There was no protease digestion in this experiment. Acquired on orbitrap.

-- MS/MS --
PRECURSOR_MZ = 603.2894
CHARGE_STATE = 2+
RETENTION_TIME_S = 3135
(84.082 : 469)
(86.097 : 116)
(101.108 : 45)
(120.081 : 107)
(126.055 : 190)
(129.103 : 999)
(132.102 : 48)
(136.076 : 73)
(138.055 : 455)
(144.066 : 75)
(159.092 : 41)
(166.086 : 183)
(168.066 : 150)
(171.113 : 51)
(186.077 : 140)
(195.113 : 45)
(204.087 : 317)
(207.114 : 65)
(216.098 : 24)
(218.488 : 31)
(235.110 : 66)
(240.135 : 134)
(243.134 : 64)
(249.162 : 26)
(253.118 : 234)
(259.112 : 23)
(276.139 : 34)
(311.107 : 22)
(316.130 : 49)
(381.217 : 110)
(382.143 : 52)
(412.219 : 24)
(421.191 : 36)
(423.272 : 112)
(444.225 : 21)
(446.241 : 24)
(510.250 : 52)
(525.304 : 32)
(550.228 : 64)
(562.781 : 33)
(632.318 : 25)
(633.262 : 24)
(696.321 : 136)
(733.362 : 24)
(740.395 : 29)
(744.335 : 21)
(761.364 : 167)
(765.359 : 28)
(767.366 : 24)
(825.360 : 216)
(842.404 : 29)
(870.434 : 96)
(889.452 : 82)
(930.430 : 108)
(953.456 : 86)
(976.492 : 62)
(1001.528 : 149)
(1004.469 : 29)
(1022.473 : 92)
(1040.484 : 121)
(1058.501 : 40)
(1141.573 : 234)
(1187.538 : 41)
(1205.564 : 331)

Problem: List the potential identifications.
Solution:
* KM[Oxidation]YAWEKSF (prob. 99%)

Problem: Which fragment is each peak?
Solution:
  166.086 y1
  253.118 y2
  381.217 y3
  510.250 y4
  767.366 y6
  930.430 y7
  276.139 b2
  696.321 b5
  825.360 b6
  953.456 b7
  1040.484 b8
  235.110 y2-H2O
  259.112 b2-NH3
  421.191 b3-H2O
  446.241 b4-CH4SO
  632.318 b5-CH4SO
  761.364 b6-CH4SO
  889.452 b7-CH4SO
  976.492 b8-CH4SO
  1022.473 b8-H2O
  101.108 a1
  1205.564 p
  382.143 int(M[Oxidation]YA)
  444.225 int(WEK)
  550.228 int(YAWE)
  84.082 Imm-K-NH3
  120.081 Imm-F
  136.076 Imm-Y
  159.092 Imm-W

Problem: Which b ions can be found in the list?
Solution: b2, b5, b6, b7 and b8.